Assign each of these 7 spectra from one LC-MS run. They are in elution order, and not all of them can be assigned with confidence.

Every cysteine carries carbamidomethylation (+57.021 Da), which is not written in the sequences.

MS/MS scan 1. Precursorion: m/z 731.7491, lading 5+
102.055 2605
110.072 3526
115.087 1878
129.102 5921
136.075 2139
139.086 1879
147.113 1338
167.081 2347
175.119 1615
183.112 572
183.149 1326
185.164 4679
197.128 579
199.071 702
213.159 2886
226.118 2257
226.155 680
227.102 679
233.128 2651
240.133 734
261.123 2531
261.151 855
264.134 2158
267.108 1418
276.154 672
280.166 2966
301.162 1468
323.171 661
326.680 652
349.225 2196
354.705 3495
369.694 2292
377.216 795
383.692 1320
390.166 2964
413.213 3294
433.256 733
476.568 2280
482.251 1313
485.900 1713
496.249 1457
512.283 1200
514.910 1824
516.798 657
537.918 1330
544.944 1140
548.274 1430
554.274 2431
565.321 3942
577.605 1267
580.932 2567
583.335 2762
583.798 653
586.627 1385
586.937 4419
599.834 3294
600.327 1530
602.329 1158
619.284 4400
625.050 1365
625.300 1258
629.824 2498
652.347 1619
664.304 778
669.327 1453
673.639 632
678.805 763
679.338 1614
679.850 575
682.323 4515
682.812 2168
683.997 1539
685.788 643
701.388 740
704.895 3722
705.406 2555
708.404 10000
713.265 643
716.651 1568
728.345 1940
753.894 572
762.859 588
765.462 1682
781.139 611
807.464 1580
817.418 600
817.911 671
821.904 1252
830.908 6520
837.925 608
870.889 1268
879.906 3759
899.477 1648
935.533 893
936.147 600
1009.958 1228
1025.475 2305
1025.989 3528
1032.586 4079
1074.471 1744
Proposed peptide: GSRPGKS[Phospho]PERSHVSSEPYEPIS[Phospho]PPQVPVVHEK picked at isotope +1
Assignment confidence: 0.98
Modifications: phosphorylation on S7 and phosphorylation on S22 | Calculated mass: 3652.7076 Da | Explained intensity: 59% | Species: Homo sapiens | Order not fixed by the main ion series: G1-R3, P4-K6, S7-H12, S15-E16, P20-S22, P27-V28
Fragment matches:
| m/z | ion |
|---|---|
| 102.055 | immonium E |
| 110.072 | immonium H |
| 129.102 | y1-18 |
| 136.075 | immonium Y |
| 147.113 | y1 |
| 197.128 | int(VP) |
| 226.118 | int(PQ) |
| 227.102 | int(PE) |
| 233.128 | int(PY-28) |
| 261.123 | int(PY) |
| 267.108 | int(HE) |
| 276.154 | y2 |
| 301.162 | b3 |
| 323.171 | int(PPQ) |
| 326.680 | b7-98(2+) |
| 354.705 | y6(2+) |
| 377.216 | y10(3+) |
| 390.166 | int(EPY) |
| 413.213 | y3 |
| 433.256 | int(PVVH) |
| 485.900 | b13(3+) |
| 512.283 | y4 |
| 514.910 | b14(3+) |
| 516.798 | y9(2+) |
| 565.321 | y10(2+) |
| 583.335 | b6 |
| 586.937 | b16(3+) |
| 599.834 | y11-98(2+) |
| 619.284 | b17(3+) |
| 629.824 | b12-98(2+) |
| 652.347 | b7-98 |
| 673.639 | b18(3+) |
| 678.805 | b12(2+) |
| 704.895 | y13-98(2+) |
| 708.404 | y6 |
| 716.651 | b19(3+) |
| 728.345 | b13(2+) |
| 753.894 | y13(2+) |
| 762.859 | b14-18(2+) |
| 807.464 | y7 |
| 830.908 | b16-98(2+) |
| 870.889 | b16-18(2+) |
| 879.906 | b16(2+) |
| 899.477 | y16-98(2+) |
| 935.533 | y8 |
| 1009.958 | b18(2+) |
| 1025.475 | b19-98(2+) |
| 1032.586 | y9 |
| 1074.471 | b19(2+) |

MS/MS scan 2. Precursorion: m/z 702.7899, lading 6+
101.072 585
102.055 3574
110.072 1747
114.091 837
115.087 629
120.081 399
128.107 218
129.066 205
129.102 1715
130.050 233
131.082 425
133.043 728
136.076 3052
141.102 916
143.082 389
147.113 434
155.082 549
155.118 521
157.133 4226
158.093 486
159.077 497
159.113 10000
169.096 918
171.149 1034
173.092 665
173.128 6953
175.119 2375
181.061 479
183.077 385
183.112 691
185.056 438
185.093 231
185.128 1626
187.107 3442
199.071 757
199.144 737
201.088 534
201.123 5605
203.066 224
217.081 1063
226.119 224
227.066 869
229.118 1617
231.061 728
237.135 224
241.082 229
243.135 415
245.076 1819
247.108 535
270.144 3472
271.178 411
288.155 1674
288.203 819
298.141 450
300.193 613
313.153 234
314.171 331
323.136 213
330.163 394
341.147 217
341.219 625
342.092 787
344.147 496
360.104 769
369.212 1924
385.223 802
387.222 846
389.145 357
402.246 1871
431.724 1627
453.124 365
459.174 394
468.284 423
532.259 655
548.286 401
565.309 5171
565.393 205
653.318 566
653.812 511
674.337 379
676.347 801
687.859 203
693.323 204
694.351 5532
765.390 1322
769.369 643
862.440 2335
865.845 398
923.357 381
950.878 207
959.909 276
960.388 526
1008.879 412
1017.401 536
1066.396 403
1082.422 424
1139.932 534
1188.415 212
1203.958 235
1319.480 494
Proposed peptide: SVTVVEDDEDEDGDDLLHHHHGSHCSSS[Phospho]GDPAEYNLR picked at isotope +1
Assignment confidence: 0.35
Lower-ranked matches: SVTVVEDDEDEDGDDLLHHHHGSHCSS[Phospho]SGDPAEYNLR picked at isotope +1 [0.30]; SVTVVEDDEDEDGDDLLHHHHGSHCS[Phospho]SSGDPAEYNLR picked at isotope +1 [0.15]; SVTVVEDDEDEDGDDLLHHHHGS[Phospho]HCSSSGDPAEYNLR picked at isotope +1 [0.05]
Localization is not certain.
Species: Homo sapiens
Fragment matches (first sequence):
| m/z | ion |
|---|---|
| 102.055 | immonium E |
| 110.072 | immonium H |
| 133.043 | immonium C(cam) |
| 136.076 | immonium Y |
| 158.093 | y1-17 |
| 159.113 | a2 |
| 169.096 | b2-18 |
| 171.149 | int(VV-28) |
| 173.092 | int(AE-28) |
| 173.128 | int(VT-28) |
| 175.119 | y1 |
| 183.077 | int(AE-18) |
| 183.112 | int(VT-18) |
| 187.107 | b2 |
| 199.144 | int(VV) |
| 201.088 | int(AE) |
| 201.123 | int(VT) |
| 203.066 | int(DD-28) |
| 217.081 | int(ED-28) |
| 227.066 | int(ED-18) |
| 229.118 | int(VE) |
| 231.061 | int(DD) |
| 245.076 | int(ED) |
| 270.144 | b3-18 |
| 271.178 | y2-17 |
| 288.155 | b3 |
| 288.203 | y2 |
| 298.141 | int(PAE) |
| 300.193 | int(VTV) |
| 341.147 | int(GDPA) |
| 342.092 | int(EDD-18) |
| 344.147 | int(VED) |
| 360.104 | int(EDD) |
| 369.212 | b4-18 |
| 385.223 | y3-17 |
| 387.222 | b4 |
| 402.246 | y3 |
| 431.724 | y7(2+) |
| 459.174 | int(VEDD) |
| 468.284 | b5-18 |
| 548.286 | y4-17 |
| 565.309 | y4 |
| 676.347 | y5-18 |
| 694.351 | y5 |
| 765.390 | y6 |
| 862.440 | y7 |

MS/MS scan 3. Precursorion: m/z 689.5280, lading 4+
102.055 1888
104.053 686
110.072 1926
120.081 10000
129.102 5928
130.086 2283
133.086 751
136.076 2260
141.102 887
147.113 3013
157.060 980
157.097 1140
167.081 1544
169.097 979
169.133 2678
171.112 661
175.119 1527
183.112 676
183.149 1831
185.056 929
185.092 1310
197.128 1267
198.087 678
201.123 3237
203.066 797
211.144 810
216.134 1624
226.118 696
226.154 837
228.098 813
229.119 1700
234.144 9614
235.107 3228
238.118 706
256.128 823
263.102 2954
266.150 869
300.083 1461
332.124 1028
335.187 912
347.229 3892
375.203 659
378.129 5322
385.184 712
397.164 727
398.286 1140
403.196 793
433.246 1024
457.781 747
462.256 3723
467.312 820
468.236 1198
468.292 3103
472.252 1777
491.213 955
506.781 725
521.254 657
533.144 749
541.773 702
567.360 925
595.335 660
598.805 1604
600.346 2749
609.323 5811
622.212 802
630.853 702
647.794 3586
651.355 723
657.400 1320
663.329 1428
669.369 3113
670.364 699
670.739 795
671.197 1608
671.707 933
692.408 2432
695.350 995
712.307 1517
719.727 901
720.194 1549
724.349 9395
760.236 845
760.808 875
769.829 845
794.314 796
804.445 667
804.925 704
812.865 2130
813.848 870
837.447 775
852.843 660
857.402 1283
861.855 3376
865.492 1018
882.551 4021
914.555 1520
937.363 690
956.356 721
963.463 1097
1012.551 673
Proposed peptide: SDLRKS[Phospho]PVFS[Phospho]DEDS[Phospho]DLDFDISK
Assignment confidence: 0.99
Modifications: phosphorylation on S6, phosphorylation on S10 and phosphorylation on S14 | Calculated mass: 2754.0752 Da | Explained intensity: 57% | Species: Homo sapiens | Order not fixed by the main ion series: S1-D2, L3-R4, S6-V8, F9-L16
Fragment matches:
| m/z | ion |
|---|---|
| 102.055 | immonium E |
| 120.081 | immonium F |
| 129.102 | y1-18 |
| 130.086 | y1-17 |
| 147.113 | y1 |
| 169.133 | int(PV-28) |
| 183.112 | int(IS-18) |
| 185.056 | b2-18 |
| 197.128 | int(PV) |
| 201.123 | int(IS) |
| 203.066 | b2 |
| 216.134 | y2-18 |
| 229.119 | int(DL) |
| 234.144 | y2 |
| 235.107 | int(DF-28) |
| 263.102 | int(DF) |
| 335.187 | b6-98(2+) |
| 347.229 | y3 |
| 378.129 | int(DFD) |
| 398.286 | int(LRK) |
| 433.246 | b8-98(2+) |
| 462.256 | y4 |
| 472.252 | b4 |
| 491.213 | int(DLDF) |
| 506.781 | b9-98(2+) |
| 600.346 | b5 |
| 609.323 | y5 |
| 647.794 | b11-98(2+) |
| 669.369 | b6-98 |
| 724.349 | y6 |
| 769.829 | b13-98(2+) |
| 865.492 | b8-98 |
| 963.463 | b8 |
| 1012.551 | b9-98 |

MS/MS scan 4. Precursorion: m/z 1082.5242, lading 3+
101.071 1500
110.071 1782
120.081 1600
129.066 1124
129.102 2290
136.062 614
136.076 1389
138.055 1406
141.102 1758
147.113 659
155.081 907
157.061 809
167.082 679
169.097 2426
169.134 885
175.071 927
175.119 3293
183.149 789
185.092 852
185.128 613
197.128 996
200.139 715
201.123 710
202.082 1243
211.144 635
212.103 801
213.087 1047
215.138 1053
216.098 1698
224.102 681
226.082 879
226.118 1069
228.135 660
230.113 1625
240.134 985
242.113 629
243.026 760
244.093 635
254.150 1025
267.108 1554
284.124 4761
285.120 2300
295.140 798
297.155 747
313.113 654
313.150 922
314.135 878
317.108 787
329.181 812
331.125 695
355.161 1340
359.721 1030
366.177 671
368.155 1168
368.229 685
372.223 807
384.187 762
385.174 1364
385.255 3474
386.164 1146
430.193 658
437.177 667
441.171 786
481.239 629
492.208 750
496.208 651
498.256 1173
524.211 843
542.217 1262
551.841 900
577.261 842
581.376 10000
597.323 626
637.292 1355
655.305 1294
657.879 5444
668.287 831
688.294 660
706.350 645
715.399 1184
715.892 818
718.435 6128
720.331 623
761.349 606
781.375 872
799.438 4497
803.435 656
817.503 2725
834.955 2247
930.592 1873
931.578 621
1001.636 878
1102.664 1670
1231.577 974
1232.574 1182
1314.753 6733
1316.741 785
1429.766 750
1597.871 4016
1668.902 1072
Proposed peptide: SSSSQT[Phospho]LTQFDSNIAPADPDTAIVHPVPIR picked at isotope +1
Assignment confidence: 0.30
Lower-ranked matches: SSSSQTLTQFDS[Phospho]NIAPADPDTAIVHPVPIR picked at isotope +1 [0.15]; SSSSQTLT[Phospho]QFDSNIAPADPDTAIVHPVPIR picked at isotope +1 [0.15]; SSSS[Phospho]QTLTQFDSNIAPADPDTAIVHPVPIR picked at isotope +1 [0.10]
Localization is not certain.
Fragment matches (first sequence):
| m/z | ion |
|---|---|
| 101.071 | immonium Q |
| 110.071 | immonium H |
| 120.081 | immonium F |
| 141.102 | int(AP-28) |
| 157.061 | b2-18 |
| 169.097 | int(AP) |
| 169.134 | int(PV-28) |
| 175.071 | b2 |
| 175.119 | y1 |
| 183.149 | int(PI-28) |
| 185.092 | int(DP-28) |
| 185.128 | int(IA) |
| 197.128 | int(PV) |
| 200.139 | int(NI-28) |
| 202.082 | int(SN) |
| 211.144 | int(PI) |
| 212.103 | int(TQ-18) |
| 213.087 | int(DP) |
| 215.138 | int(LT) |
| 216.098 | int(SQ) |
| 228.135 | int(NI) |
| 230.113 | int(TQ) |
| 240.134 | int(APA) |
| 244.093 | b3-18 |
| 284.124 | int(PAD) |
| 314.135 | int(PDT) |
| 317.108 | int(DSN) |
| 331.125 | b4-18 |
| 355.161 | int(APAD) |
| 359.721 | y6(2+) |
| 368.229 | y3-17 |
| 385.174 | int(PDTA) |
| 385.255 | y3 |
| 430.193 | int(DSNI) |
| 492.208 | int(TQFD) |
| 498.256 | int(PDTAI) |
| 524.211 | int(QT[Phospho]LT) |
| 551.841 | y10(2+) |
| 581.376 | y5 |
| 597.323 | int(PDTAIV) |
| 657.879 | y12(2+) |
| 715.399 | y13(2+) |
| 718.435 | y6 |
| 799.438 | y15(2+) |
| 817.503 | y7 |
| 834.955 | y16(2+) |
| 930.592 | y8 |
| 1102.664 | y10 |
| 1314.753 | y12 |
| 1429.766 | y13 |
| 1597.871 | y15 |
| 1668.902 | y16 |

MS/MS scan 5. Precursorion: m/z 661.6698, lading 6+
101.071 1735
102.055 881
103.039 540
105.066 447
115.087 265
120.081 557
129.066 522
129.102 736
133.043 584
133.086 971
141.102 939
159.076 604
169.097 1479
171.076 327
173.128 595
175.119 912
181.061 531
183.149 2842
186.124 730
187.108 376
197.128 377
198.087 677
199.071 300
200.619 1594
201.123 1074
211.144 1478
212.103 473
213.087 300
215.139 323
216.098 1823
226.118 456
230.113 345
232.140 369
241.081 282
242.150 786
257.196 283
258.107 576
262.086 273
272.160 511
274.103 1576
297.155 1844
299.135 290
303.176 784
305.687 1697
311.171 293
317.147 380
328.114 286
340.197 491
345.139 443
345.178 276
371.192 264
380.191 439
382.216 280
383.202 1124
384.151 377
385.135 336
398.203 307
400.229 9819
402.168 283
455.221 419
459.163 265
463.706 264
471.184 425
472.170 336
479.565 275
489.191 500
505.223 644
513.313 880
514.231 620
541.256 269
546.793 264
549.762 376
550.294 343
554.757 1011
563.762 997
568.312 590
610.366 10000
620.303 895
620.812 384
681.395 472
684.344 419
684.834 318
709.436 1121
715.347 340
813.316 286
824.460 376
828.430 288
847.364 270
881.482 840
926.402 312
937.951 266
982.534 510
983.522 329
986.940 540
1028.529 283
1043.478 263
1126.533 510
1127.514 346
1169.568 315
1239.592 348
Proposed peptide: KKS[Phospho]MEELTVIQCTSQELPAQTGLLSQTGDVPLPAGR picked at isotope +2
Assignment confidence: 0.95
Modifications: phosphorylation on S3 | Calculated mass: 3961.9530 Da | Explained intensity: 82% | Species: Homo sapiens | Order not fixed by the main ion series: S3-E6, Q11-E16, P18-A19, Q20-Q26
Fragment matches:
| m/z | ion |
|---|---|
| 101.071 | immonium Q |
| 102.055 | immonium E |
| 129.066 | int(AG) |
| 129.102 | b2(2+) |
| 133.043 | immonium C(cam) |
| 141.102 | int(PA-28) |
| 159.076 | int(TG) |
| 169.097 | int(PA) |
| 173.128 | int(TV-28) |
| 175.119 | y1 |
| 183.149 | int(LP-28) |
| 197.128 | int(VP) |
| 198.087 | int(SQ-18) |
| 200.619 | y4(2+) |
| 201.123 | int(TV) |
| 211.144 | int(LP) |
| 212.103 | int(QT-18) |
| 215.139 | int(LT) |
| 216.098 | int(SQ) |
| 226.118 | int(PAG) |
| 230.113 | int(QT) |
| 232.140 | y2 |
| 242.150 | int(IQ) |
| 257.196 | b2 |
| 258.107 | int(QE) |
| 262.086 | int(CT) |
| 272.160 | int(TGL) |
| 274.103 | int(TGD) |
| 297.155 | int(PAQ) |
| 299.135 | int(TSQ-18) |
| 303.176 | y3 |
| 305.687 | y6(2+) |
| 317.147 | int(TSQ) |
| 345.139 | int(SQE) |
| 371.192 | int(QEL) |
| 382.216 | y4-18 |
| 383.202 | y4-17 |
| 398.203 | int(PAQT) |
| 400.229 | y4 |
| 455.221 | int(PAQTG) |
| 463.706 | b7(2+) |
| 505.223 | b8-18(2+) |
| 513.313 | y5 |
| 514.231 | b8(2+) |
| 546.793 | y11-18(2+) |
| 554.757 | b9-18(2+) |
| 563.762 | b9(2+) |
| 610.366 | y6 |
| 620.303 | b10(2+) |
| 709.436 | y7 |
| 715.347 | b6-98 |
| 813.316 | b6 |
| 824.460 | y8 |
| 828.430 | b7-98 |
| 881.482 | y9 |
| 926.402 | b7 |
| 937.951 | b16-98(2+) |
| 982.534 | y10 |
| 986.940 | b16(2+) |
| 1028.529 | b9-98 |
| 1043.478 | b17(2+) |
| 1126.533 | b9 |
| 1127.514 | b19(2+) |
| 1239.592 | b10 |

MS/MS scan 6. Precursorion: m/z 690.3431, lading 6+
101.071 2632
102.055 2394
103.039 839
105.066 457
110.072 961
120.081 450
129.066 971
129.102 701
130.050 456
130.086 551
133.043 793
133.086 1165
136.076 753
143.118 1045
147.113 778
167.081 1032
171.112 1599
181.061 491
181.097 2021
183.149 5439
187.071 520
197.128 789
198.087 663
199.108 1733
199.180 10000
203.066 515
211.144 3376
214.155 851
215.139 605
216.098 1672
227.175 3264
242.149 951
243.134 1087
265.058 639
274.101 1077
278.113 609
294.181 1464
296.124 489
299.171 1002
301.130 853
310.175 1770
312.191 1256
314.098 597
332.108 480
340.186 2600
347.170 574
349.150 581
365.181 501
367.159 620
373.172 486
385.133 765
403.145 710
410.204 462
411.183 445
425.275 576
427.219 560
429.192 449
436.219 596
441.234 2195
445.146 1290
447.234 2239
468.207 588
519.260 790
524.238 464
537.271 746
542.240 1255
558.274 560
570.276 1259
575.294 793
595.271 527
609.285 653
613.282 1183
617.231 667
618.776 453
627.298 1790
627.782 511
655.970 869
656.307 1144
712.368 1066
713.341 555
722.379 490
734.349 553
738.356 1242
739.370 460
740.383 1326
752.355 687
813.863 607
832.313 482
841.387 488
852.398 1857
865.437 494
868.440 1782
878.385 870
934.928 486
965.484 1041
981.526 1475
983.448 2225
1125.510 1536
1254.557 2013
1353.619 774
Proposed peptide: IIPTLEEGLQLPS[Phospho]PTATSQLPLESDAVECLNYQHYK picked at isotope +2
Assignment confidence: 0.60
Lower-ranked matches: IIPTLEEGLQLPSPTATS[Phospho]QLPLESDAVECLNYQHYK picked at isotope +2 [0.10]; IIPTLEEGLQLPSPT[Phospho]ATSQLPLESDAVECLNYQHYK picked at isotope +2 [0.05]; IIPTLEEGLQLPSPTAT[Phospho]SQLPLESDAVECLNYQHYK picked at isotope +2 [0.05]
Localization is not certain.
Species: Homo sapiens
Fragment matches (first sequence):
| m/z | ion |
|---|---|
| 101.071 | immonium Q |
| 102.055 | immonium E |
| 110.072 | immonium H |
| 129.102 | y1-18 |
| 130.086 | y1-17 |
| 133.043 | immonium C(cam) |
| 136.076 | immonium Y |
| 147.113 | y1 |
| 199.180 | a2 |
| 227.175 | b2 |
| 274.101 | int(SDA) |
| 294.181 | int(IPT-18) |
| 299.171 | int(GLQ) |
| 310.175 | y2 |
| 312.191 | int(IPT) |
| 314.098 | int(ESD-18) |
| 332.108 | int(ESD) |
| 340.186 | int(PLE) |
| 373.172 | int(SDAV) |
| 403.145 | int(ESDA) |
| 425.275 | b4 |
| 427.219 | int(PLES) |
| 441.234 | int(PTLE) |
| 447.234 | y3 |
| 570.276 | int(PTLEE) |
| 575.294 | y4 |
| 613.282 | int(PLESDA) |
| 618.776 | y9-18(2+) |
| 627.298 | int(PTLEEG) |
| 627.782 | y9(2+) |
| 655.970 | y16(3+) |
| 656.307 | y16(3+) iso1 |
| 738.356 | y5 |
| 813.863 | y13(2+) |
| 852.398 | y6 |
| 878.385 | y14(2+) |
| 934.928 | y15(2+) |
| 965.484 | y7 |
| 983.448 | y16(2+) |
| 1125.510 | y8 |
| 1254.557 | y9 |
| 1353.619 | y10 |

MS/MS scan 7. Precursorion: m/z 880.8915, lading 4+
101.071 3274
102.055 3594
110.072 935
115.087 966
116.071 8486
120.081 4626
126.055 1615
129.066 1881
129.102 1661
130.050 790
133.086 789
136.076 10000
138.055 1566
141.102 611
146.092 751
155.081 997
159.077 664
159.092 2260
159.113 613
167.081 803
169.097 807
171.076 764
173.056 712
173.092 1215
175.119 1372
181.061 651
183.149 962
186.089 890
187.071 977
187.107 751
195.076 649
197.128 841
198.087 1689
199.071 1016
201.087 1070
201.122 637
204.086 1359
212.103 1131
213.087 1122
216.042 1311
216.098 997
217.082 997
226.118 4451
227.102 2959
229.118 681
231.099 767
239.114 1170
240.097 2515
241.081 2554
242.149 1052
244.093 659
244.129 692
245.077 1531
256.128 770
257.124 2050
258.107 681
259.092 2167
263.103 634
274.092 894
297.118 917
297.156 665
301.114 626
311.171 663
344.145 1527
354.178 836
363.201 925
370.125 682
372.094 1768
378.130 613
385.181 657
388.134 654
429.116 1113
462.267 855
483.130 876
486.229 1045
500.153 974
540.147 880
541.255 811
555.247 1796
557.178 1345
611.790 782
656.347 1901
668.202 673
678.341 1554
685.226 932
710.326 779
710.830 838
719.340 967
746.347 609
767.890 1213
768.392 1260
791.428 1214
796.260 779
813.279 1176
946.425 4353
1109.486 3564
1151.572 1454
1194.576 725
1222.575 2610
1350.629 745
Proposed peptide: AEERPTFDYLQS[Phospho]VLDDFYTATEGQYQQQP picked at isotope +1
Assignment confidence: 0.35
Lower-ranked matches: AEERPTFDYLQSVLDDFY[Phospho]TATEGQYQQQP picked at isotope +1 [0.15]; AEERPTFDYLQSVLDDFYTATEGQY[Phospho]QQQP picked at isotope +1 [0.15]; AEERPTFDYLQSVLDDFYTAT[Phospho]EGQYQQQP picked at isotope +1 [0.10]
Localization is not certain.
Fragment matches (first sequence):
| m/z | ion |
|---|---|
| 101.071 | immonium Q |
| 102.055 | immonium E |
| 116.071 | y1 |
| 120.081 | immonium F |
| 136.076 | immonium Y |
| 173.092 | a2 |
| 201.087 | b2 |
| 226.118 | y2-18 |
| 227.102 | y2-17 |
| 244.129 | y2 |
| 344.145 | int(LDD) |
| 354.178 | y3-18 |
| 378.130 | int(DDF) |
| 385.181 | int(QQQ) |
| 486.229 | b4 |
| 555.247 | b9(2+) |
| 611.790 | b10(2+) |
| 710.326 | b12-98(2+) |
| 710.830 | b12-98(2+) iso1 |
| 946.425 | b8 |
| 1109.486 | b9 |
| 1194.576 | a10 |
| 1222.575 | b10 |
| 1350.629 | b11 |

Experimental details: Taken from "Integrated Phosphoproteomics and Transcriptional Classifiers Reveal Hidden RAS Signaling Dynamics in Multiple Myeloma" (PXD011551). Organism(s): Homo sapiens. Phosphoproteomics of human multiple myeloma cell lines to study RAS-related signaling. Here two lines, MM.1S and AMO-1, are profiled in three biological replicates each, label-free. The sample: health: multiple myeloma; strain: AMO-1; extract: phosphopeptide enrichment (Fe3+-IMAC). Digest: trypsin. Precursors were fragmented using HCD; instrument: Q Exactive Plus.